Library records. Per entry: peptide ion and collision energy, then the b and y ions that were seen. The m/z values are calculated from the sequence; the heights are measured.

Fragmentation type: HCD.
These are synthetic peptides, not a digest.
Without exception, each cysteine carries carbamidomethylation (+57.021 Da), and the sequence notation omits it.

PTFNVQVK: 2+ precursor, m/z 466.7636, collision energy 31
147.1128=100% [y1]
199.1077=55% [b2]
237.1577=1% [y4++]
246.1812=30% [y2]
294.1792=1% [y5++]
374.2398=17% [y3]
460.2191=13% [b4]
473.3082=15% [y4]
559.2875=14% [b5]
587.3511=22% [y5]
687.3461=8% [b6]
734.4196=74% [y6]
835.4672=89% [y7]

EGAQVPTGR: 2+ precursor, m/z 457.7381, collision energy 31
175.1190=18% [y1]
187.0713=9% [b2]
215.6241=4% [y4++]
232.1404=3% [y2]
258.1085=10% [b3]
265.1583=1% [y5++]
333.1881=5% [y3]
386.1670=10% [b4]
393.2169=1% [y8++]
430.2408=100% [y4]
485.2354=5% [b5]
529.3093=22% [y5]
657.3679=13% [y6]
728.4050=3% [y7]
740.3574=1% [b8]
785.4265=3% [y8]

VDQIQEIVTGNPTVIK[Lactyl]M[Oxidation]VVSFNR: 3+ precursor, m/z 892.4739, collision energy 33
175.1190=59% [y1]
215.1026=13% [b2]
289.1619=16% [y2]
343.1612=68% [b3]
436.2303=19% [y3]
456.2453=19% [b4]
523.2623=100% [y4]
584.3038=10% [b5]
622.3307=43% [y5]
713.3464=17% [b6]
721.3992=34% [y6]
739.9054=11% [y12++]
826.4305=24% [b7]
868.4346=42% [y7]
904.4937=6% [b16++]
925.4957=15% [y16++]
925.4989=15% [b8]
1026.5466=7% [b9]
1068.5507=40% [y8]
1181.6348=38% [y9]
1197.6110=9% [b11]
1280.7031=19% [y10]
1381.7509=8% [y11]
1478.8036=35% [y12]

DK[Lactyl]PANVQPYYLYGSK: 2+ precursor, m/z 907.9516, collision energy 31
147.1128=17% [y1]
234.1448=60% [y2]
291.1663=20% [y3]
316.1503=53% [b2]
413.2087=5% [b7++]
454.2296=23% [y4]
666.3351=1% [y11++]
697.3515=11% [b6]
730.3770=9% [y6]
750.3801=20% [y13++]
825.4101=3% [b7]
850.4381=3% [y14++]
893.4404=10% [y7]
922.4629=5% [b8]
990.4931=100% [y8]
1118.5516=27% [y9]
1217.6201=21% [y10]
1331.6631=18% [y11]
1402.7002=7% [y12]
1499.7529=33% [y13]

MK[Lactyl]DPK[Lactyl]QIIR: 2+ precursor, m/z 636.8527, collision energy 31
175.1190=35% [y1]
288.2030=8% [y2]
332.1638=25% [b2]
372.6835=1% [b5++]
401.2871=5% [y3]
413.7609=21% [y6++]
436.7127=1% [b6++]
447.1908=28% [b3]
493.2548=3% [b7++]
529.3456=5% [y4]
571.3324=7% [y8++]
729.4617=4% [y5]
826.5145=100% [y6]
872.4182=2% [b6]
941.5414=64% [y7]
985.5023=2% [b7]
1098.5863=1% [b8]
1141.6576=6% [y8]